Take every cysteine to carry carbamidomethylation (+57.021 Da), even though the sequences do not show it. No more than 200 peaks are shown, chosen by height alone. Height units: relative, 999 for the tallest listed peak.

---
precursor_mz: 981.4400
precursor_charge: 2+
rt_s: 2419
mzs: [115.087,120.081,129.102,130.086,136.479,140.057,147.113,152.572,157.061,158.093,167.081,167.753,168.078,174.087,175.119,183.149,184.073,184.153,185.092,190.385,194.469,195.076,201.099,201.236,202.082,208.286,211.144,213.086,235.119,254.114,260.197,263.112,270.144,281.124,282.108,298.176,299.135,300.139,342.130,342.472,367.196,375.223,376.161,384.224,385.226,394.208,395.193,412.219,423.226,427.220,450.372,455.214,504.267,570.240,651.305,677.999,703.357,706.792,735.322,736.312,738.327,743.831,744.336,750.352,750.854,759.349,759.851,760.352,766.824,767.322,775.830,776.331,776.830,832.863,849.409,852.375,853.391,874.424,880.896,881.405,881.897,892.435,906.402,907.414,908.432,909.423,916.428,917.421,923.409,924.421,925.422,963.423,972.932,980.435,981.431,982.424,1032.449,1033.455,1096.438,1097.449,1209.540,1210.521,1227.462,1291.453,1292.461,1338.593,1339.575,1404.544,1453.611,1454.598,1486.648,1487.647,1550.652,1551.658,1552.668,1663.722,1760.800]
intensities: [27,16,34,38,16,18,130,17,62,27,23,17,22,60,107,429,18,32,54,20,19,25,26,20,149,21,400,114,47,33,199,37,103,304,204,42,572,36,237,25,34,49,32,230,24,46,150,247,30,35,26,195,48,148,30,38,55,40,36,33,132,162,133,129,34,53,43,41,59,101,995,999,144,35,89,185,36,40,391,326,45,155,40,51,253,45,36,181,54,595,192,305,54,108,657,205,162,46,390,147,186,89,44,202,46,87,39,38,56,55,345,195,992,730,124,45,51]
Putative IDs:
1) NSPLPDEIDENSM(+15.99)EDIK, 99%
Chemical formula: C80H128N20O35S | Calculated mass: 1960.8572 Da | Error: +4.2 ppm | Share of listed intensity explained: 79% | Bonds covered: 14 of 16 | Species: Homo sapiens | Residues whose order the peaks leave open: D6-E7, D9-E10
Annotated peaks:
129.102  y1-H2O
130.086  y1-NH3
147.113  y1
167.081  int(SP-H2O)
174.087  a2
183.149  int(PL-CO)
184.073  b2-H2O
184.153  int(PL-CO) iso1
185.092  int(SP)
202.082  b2
211.144  int(PL)
213.086  int(PD)
260.197  y2
281.124  b3-H2O
282.108  b3-NH3
298.176  int(SPL)
299.135  b3
300.139  b3 iso1
342.130  int(PDE)
375.223  y3
384.224  a4
385.226  a4 iso1
394.208  b4-H2O
395.193  b4-NH3
412.219  b4
423.226  int(PLPD)
455.214  int(LPDE)
504.267  y4
570.240  int(PDEID)
651.305  y5
735.322  b7-H2O
736.312  b7-NH3
738.327  y6
743.831  y13-CH4SO^2
744.336  y13-CH4SO^2 iso1
766.824  y13-H2O^2
767.322  y13-NH3^2
775.830  y13^2
776.331  y13^2 iso1
776.830  y13^2 iso2
849.409  b8-NH3
852.375  y7
880.896  y15^2
881.405  y15^2 iso1
917.421  y8-CH4SO
924.421  y16^2
972.932  parent-NH3^2
981.431  parent^2
1032.449  y9-CH4SO
1033.455  y9-CH4SO iso1
1096.438  y9
1097.449  y9 iso1
1209.540  y10
1453.611  y12
1486.648  y13-CH4SO
1487.647  y13-CH4SO iso1
1550.652  y13
1551.658  y13 iso1
1552.668  y13 iso2
1663.722  y14
1760.800  y15

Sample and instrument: Material from Homo sapiens was analysed. Peptides were fragmented with HCD.